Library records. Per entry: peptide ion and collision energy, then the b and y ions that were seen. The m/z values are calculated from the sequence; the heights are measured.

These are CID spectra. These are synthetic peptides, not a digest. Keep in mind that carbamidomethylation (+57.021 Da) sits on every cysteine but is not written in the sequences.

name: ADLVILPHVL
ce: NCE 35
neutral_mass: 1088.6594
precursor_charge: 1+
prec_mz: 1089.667
mz_array: [958.57,465.28,903.60,859.50,578.37,625.39,512.31,691.45,368.23,722.44,399.22,790.52]
intensity_array: [100,52,33,17,12,8,6,6,4,2,1,1]
label: ["b(9)","y(4)","y(8)","b(8)","y(5)","b(6)","b(5)","y(6)","y(3)","b(7)","b(4)","y(7)"]

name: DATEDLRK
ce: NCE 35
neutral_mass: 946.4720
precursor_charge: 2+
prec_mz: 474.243
mz_array: [416.30,381.21,660.37,417.16,531.32,761.42,532.19,801.37,187.07,288.12,303.21,147.11,330.69,401.19,645.27]
intensity_array: [100,92,36,33,32,29,15,14,10,10,6,3,3,3,1]
label: ["y(3)","y(6)^2","y(5)","b(4)","y(4)","y(6)","b(5)","b(7)","b(2)","b(3)","y(2)","y(1)","y(5)^2","b(7)^2","b(6)"]

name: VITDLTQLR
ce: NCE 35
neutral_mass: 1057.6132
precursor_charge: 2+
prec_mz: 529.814
mz_array: [846.47,517.31,213.16,288.20,416.26,423.74,745.42,429.23,542.32,630.39,771.42,175.12,884.51,314.21,480.28,643.37,959.55]
intensity_array: [100,29,25,16,16,13,13,10,9,9,9,7,7,6,5,5,1]
label: ["y(7)","y(4)","b(2)","y(2)","y(3)","y(7)^2","y(6)","b(4)","b(5)","y(5)","b(7)","y(1)","b(8)","b(3)","y(8)^2","b(6)","y(8)"]

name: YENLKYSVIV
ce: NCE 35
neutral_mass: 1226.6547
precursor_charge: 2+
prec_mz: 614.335
mz_array: [997.50,555.80,499.25,231.17,1110.58,935.56,520.24,354.72,648.34,708.43,293.11,407.16,532.80,580.33,898.43,811.40,821.51,468.28,417.27]
intensity_array: [100,90,35,23,22,21,18,14,14,13,9,6,6,6,6,5,4,3,1]
label: ["b(8)","b(9)^2","b(8)^2","y(2)","b(9)","y(8)","b(4)","y(6)^2","b(5)","y(6)","b(2)","b(3)","y(9)^2","y(5)","b(7)","b(6)","y(7)","y(8)^2","y(4)"]

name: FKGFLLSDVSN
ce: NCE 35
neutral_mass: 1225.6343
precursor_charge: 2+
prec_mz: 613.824
mz_array: [706.43,1007.56,521.22,1094.59,593.34,220.09,634.30,793.46,747.39,908.49,547.80,951.48,480.26,276.17,434.19,319.16,504.28,894.46,333.19,454.75,540.29,1079.57]
intensity_array: [100,64,55,47,37,27,27,26,18,16,15,15,11,7,7,6,6,3,2,2,2,1]
label: ["b(6)","b(9)","y(5)","b(10)","b(5)","y(2)","y(6)","b(7)","y(7)","b(8)","b(10)^2","y(9)","b(4)","b(2)","y(4)","y(3)","b(9)^2","y(8)","b(3)","b(8)^2","y(10)^2","y(10)"]

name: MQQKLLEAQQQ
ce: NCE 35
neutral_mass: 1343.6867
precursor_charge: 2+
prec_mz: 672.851
mz_array: [742.43,871.47,603.27,942.51,1070.57,599.82,474.23,1198.62,629.34,716.36,275.14,1085.59,829.44,403.19,543.30,957.54,535.79,260.11,516.26,388.16,607.33,471.76,479.27]
intensity_array: [100,95,58,51,51,48,39,30,28,22,20,19,14,13,13,13,11,10,10,8,8,1,1]
label: ["b(6)","b(7)","y(5)","b(8)","b(9)","b(10)^2","y(4)","b(10)","b(5)","y(6)","y(2)","y(9)","y(7)","y(3)","y(9)^2","y(8)","b(9)^2","b(2)","b(4)","b(3)","y(10)^2","b(8)^2","y(8)^2"]

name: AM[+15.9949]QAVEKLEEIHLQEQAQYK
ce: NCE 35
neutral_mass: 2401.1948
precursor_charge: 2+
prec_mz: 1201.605
mz_array: [1144.57,1128.55,1145.55,1007.52,1258.63,894.43,1257.66,1047.02,1386.70,1515.74,1628.83,766.37,1016.51,1395.69,1508.78,637.33,887.47,1092.57,1756.92,1885.97,509.27,646.29,878.97,943.49,982.99,1636.84,1765.88,1893.94]
intensity_array: [100,62,62,54,46,38,38,31,31,31,31,23,23,23,23,15,15,15,15,15,8,8,8,8,8,8,8,8]
label: ["y(9)","b(19)^2","b(10)","y(8)","b(11)","y(7)","y(10)","b(18)^2","y(11)","y(12)","y(13)","y(6)","b(9)","b(12)","b(13)","y(5)","b(8)","y(18)^2","y(14)","y(15)","y(4)","b(6)","y(14)^2","y(15)^2","b(17)^2","b(14)","b(15)","b(16)"]

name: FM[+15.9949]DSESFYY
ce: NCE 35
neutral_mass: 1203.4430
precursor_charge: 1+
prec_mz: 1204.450
mz_array: [1023.38,860.31,626.21,713.24,410.14,497.17,708.29,795.32,910.35,579.24]
intensity_array: [100,58,21,18,17,6,3,3,3,2]
label: ["b(8)","b(7)","b(5)","b(6)","b(3)","b(4)","y(5)","y(6)","y(7)","y(4)"]

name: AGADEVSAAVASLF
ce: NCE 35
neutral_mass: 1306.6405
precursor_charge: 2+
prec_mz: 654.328
mz_array: [871.42,536.31,772.35,437.24,607.34,942.45,765.41,701.31,543.24,1029.48,1142.57,366.20,279.17,630.27,444.17,678.38,864.48,993.53]
intensity_array: [100,65,63,61,52,50,48,47,42,21,16,15,11,10,8,8,8,3]
label: ["b(10)","y(5)","b(9)","y(4)","y(6)","b(11)","y(8)","b(8)","b(6)","b(12)","b(13)","y(3)","y(2)","b(7)","b(5)","y(7)","y(9)","y(10)"]

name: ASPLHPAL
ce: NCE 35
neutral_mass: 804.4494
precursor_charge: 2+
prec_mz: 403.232
mz_array: [324.20,647.39,159.08,674.36,300.19,302.17,337.68,132.10,203.14,367.71,506.27,603.32]
intensity_array: [100,27,8,4,3,3,3,2,2,2,2,1]
label: ["y(6)^2","y(6)","b(2)","b(7)","y(3)","b(6)^2","b(7)^2","y(1)","y(2)","y(7)^2","b(5)","b(6)"]

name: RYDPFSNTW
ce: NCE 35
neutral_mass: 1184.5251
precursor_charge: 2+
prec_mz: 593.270
mz_array: [981.44,491.22,435.20,679.32,880.39,205.10,751.34,766.35,306.14,507.22,420.19,866.37,320.17,532.25]
intensity_array: [100,59,43,40,33,30,28,22,21,16,8,4,3,2]
label: ["b(8)","b(8)^2","b(3)","b(5)","b(7)","y(1)","y(6)","b(6)","y(2)","y(4)","y(3)","y(7)","b(2)","b(4)"]

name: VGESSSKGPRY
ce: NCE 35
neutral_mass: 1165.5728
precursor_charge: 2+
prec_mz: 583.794
mz_array: [492.26,534.26,493.26,441.23,505.75,707.38,881.45,794.42,620.35,435.24,675.33,397.71,460.20,732.35,286.14,373.17,547.24,354.20,415.21,1010.49,1067.51,338.18,310.68]
intensity_array: [100,88,50,37,26,23,21,18,16,15,13,6,6,6,5,5,5,4,4,4,4,2,1]
label: ["y(4)","y(10)^2","b(10)^2","y(8)^2","y(9)^2","y(6)","y(8)","y(7)","y(5)","y(3)","b(7)","y(7)^2","b(5)","b(8)","b(3)","b(4)","b(6)","y(6)^2","b(9)^2","y(9)","y(10)","y(2)","y(5)^2"]

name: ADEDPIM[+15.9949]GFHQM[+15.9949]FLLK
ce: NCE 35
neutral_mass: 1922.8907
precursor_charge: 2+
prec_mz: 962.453
mz_array: [747.39,869.42,932.50,1136.59,804.90,889.40,1283.63,642.32,795.44,641.28,788.31,832.86,992.40,1129.46,520.35,667.38,1079.57,1257.52,1664.71,373.28]
intensity_array: [100,26,15,15,11,10,8,7,7,5,5,5,5,5,3,3,3,3,3,2]
label: ["y(12)^2","y(14)^2","y(7)","y(9)","y(13)^2","b(15)^2","y(10)","y(10)^2","y(6)","b(6)","b(7)","b(14)^2","b(9)","b(10)","y(4)","y(5)","y(8)","b(11)","b(14)","y(3)"]